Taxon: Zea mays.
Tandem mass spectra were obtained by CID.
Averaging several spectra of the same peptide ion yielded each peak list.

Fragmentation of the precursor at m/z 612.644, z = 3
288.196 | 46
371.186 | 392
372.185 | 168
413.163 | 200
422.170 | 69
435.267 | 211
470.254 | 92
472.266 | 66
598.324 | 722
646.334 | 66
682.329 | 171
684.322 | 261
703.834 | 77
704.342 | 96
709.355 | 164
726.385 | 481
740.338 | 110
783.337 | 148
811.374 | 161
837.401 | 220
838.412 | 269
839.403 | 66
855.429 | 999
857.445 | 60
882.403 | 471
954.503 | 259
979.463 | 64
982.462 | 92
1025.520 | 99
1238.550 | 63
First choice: LEQVPDEAVEQYFLR
Probability: 99%
Other candidates: n/a
PTMs: none
Monoisotopic mass: 1834.9101 Da
Share of listed intensity explained: 83%
Bonds covered: 10 of 14
Fragment assignments: 288.196 (y2), 371.186 (b3), 372.185 (b3 isotope), 413.163 (internal PDEA), 435.267 (y3), 470.254 (b4), 598.324 (y4), 682.329 (b6), 709.355 (y5-NH3), 726.385 (y5), 811.374 (b7), 837.401 (y6-H2O), 838.412 (y6-NH3), 839.403 (y6-NH3 isotope), 855.429 (y6), 882.403 (b8), 954.503 (y7), 1025.520 (y8), 1238.550 (b11)